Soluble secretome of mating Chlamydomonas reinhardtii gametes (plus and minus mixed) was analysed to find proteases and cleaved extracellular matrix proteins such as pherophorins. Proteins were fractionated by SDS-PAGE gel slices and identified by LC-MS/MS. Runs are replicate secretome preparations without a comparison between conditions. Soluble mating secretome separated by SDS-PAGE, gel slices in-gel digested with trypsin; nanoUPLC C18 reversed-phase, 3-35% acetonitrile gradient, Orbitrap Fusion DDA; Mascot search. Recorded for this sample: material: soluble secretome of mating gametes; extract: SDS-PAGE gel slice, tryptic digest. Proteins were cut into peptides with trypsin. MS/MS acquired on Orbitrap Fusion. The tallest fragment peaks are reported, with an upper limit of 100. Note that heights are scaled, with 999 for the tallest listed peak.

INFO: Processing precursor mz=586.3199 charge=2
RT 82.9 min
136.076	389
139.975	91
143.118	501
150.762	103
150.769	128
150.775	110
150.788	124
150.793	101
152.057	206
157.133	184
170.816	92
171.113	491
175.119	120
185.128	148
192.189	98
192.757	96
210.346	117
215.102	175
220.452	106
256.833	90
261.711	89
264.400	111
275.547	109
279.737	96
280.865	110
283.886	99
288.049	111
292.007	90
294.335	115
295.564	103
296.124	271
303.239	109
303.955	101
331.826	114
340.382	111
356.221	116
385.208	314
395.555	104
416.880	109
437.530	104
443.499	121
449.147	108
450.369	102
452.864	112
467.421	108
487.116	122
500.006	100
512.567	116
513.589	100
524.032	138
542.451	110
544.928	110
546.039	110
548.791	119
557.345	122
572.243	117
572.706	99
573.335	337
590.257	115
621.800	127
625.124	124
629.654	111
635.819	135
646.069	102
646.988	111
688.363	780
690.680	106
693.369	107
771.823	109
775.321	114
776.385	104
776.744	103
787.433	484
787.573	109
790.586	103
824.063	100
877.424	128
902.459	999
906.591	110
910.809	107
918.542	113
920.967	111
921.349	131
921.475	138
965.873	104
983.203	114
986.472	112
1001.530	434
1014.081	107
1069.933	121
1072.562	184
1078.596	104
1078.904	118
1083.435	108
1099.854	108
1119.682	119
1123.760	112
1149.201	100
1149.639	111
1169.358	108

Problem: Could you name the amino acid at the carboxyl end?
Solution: R (arginine).

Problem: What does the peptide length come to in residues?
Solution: Residue count: 11.

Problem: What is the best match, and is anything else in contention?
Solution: VAVDVDEVLGR
Certainty: confident

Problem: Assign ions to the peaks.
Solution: y8+ 902.46 | y6+ 688.36 | a2+ 143.12 | b2+ 171.11 | y7+ 787.43 | y9+ 1001.53 | y5+ 573.34 | b4+ 385.21 | y10+ 1072.56 | y1+ 175.12

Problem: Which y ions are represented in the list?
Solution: y1, y5, y6, y7, y8, y9 and y10.